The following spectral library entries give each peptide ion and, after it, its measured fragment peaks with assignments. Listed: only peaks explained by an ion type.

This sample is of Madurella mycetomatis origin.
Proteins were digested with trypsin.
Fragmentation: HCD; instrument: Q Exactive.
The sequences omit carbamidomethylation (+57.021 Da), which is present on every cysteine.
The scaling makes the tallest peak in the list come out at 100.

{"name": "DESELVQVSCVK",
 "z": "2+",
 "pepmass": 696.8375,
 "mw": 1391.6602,
 "ms2": {"147.113": [18, "y1"], "217.082": [100, "a2"], "245.077": [76, "b2"], "314.099": [43, "b3-H2O"], "327.202": [12, "int. VQV"], "330.167": [20, "int. SEL"], "332.109": [27, "b3"], "341.219": [13, "int. LVQ"], "406.214": [19, "y3"], "443.142": [26, "b4-H2O"], "461.156": [13, "b4"], "493.243": [70, "y4"], "592.313": [30, "y5"], "703.343": [34, "y6-NH3"], "720.365": [42, "y6"], "819.440": [60, "y7"], "932.522": [23, "y8"]}}
ID confidence: 99%

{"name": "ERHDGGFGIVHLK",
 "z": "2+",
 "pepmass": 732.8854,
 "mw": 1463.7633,
 "ms2": {"147.113": [9, "y1"], "260.197": [23, "y2"], "269.126": [14, "b2-NH3"], "397.254": [19, "y3"], "428.689": [44, "b8^2"], "538.242": [41, "b4"], "603.287": [21, "b11^2"], "856.365": [41, "b8"], "927.540": [21, "y9"], "941.462": [66, "a9"], "969.451": [50, "b9"], "1040.526": [100, "a10"], "1068.520": [92, "b10"]}}
ID confidence: 98%